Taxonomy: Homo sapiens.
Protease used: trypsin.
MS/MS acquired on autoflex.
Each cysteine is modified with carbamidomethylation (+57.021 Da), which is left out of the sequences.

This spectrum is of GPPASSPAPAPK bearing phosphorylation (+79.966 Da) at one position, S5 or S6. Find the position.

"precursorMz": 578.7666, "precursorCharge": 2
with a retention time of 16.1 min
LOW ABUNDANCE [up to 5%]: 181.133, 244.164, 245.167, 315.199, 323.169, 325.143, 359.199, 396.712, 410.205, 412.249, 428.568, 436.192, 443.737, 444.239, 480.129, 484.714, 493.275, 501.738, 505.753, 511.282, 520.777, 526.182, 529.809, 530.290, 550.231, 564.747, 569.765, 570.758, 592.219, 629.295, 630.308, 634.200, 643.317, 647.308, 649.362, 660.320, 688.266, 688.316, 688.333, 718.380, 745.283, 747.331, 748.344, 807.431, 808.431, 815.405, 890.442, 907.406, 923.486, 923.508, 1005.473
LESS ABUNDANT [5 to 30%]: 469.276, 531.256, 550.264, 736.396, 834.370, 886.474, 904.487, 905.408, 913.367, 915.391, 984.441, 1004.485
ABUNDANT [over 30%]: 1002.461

The observation of b5 at 410.205 and y7 at 747.331 is consistent with S6 and inconsistent with S5. The residue carrying it is S6: GPPASS(+79.97)PAPAPK.

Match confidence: secure, 99%
Annotated peaks: 1002.46 (y10); 904.49 (y10-98); 905.41 (y9); 834.37 (y8); 550.26 (y11(2+)); 736.40 (y8-98); 913.37 (b10); 984.44 (y10-18); 412.25 (y4); 745.28 (b8); 747.33 (y7); 647.31 (b8-98); 315.20 (y3); 323.17 (b4); 501.74 (y10(2+)); 815.41 (b10-98); 244.16 (y2); 649.36 (y7-98); 807.43 (y9-98); 569.77 (prec-18(2+)); 410.21 (b5)